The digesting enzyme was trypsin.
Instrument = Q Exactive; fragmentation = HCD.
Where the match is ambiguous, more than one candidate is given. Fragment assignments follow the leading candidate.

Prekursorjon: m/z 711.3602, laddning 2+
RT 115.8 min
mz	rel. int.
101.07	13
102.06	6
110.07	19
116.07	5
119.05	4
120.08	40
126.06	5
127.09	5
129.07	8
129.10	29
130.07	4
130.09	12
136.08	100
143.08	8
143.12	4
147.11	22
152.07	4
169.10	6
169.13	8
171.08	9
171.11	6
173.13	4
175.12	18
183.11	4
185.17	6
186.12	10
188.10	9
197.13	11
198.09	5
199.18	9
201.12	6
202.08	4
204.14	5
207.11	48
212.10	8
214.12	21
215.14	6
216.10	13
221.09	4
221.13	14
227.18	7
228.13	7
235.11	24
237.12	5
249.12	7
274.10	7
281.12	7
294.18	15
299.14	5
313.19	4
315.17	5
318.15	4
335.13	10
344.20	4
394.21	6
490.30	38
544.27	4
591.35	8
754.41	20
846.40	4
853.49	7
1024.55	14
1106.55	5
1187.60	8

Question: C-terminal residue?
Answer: Lysine, i.e. K.

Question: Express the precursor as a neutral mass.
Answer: The m/z less the proton mass (1.00728), all multiplied by 2, is 1420.706 Da.

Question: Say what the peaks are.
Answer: 136.08 immonium Y | 207.11 a2 | 120.08 immonium F | 490.30 y4 | 129.10 y1-H2O | 235.11 b2 | 147.11 y1 | 214.12 NV internal | 754.41 y6 | 294.18 y2 | 1024.55 y9 | 130.09 y1-NH3 | 197.13 PV internal | 335.13 YGN internal | 186.12 NV-CO internal | 591.35 y5 | 169.13 PV-CO internal | 1187.60 y10 | 853.49 y7 | 221.09 YG internal | 344.20 PVF internal

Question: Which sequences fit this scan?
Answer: {"AYYGNVYTPVFK": "secure"}

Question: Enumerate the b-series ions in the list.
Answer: b2.